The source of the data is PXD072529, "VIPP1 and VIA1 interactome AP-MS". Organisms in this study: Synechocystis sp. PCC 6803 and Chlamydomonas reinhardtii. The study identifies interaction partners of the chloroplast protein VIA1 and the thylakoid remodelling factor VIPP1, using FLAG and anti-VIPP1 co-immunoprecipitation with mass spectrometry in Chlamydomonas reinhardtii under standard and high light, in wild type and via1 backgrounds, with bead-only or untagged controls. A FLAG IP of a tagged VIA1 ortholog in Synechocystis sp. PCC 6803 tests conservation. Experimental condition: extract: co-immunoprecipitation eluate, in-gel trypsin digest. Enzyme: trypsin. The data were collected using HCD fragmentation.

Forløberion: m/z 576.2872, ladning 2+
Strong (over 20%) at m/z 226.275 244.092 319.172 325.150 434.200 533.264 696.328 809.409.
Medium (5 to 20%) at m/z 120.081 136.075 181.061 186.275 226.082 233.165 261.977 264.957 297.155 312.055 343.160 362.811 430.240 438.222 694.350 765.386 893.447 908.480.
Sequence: ENVLYVN[Deamidated]GSR, confident, 99%
PTMs: deamidation on N7; Formula: C49H78N14O18; Backbone bonds with an ion: 6 of 9; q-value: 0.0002; Taxon: Chlamydomonas reinhardtii; Precursor neutral mass: 1150.560 Da; Order taken from the database: E1-N2, G8-R10
Fragment ions:
- y3, 319.172
- y4, 434.200
- y5, 533.264
- y6, 696.328
- y7, 809.409
- y8, 908.480
- b2, 244.092
- b3, 343.160
- b2-H2O, 226.082
- b3-H2O, 325.150
- imm Y, 136.075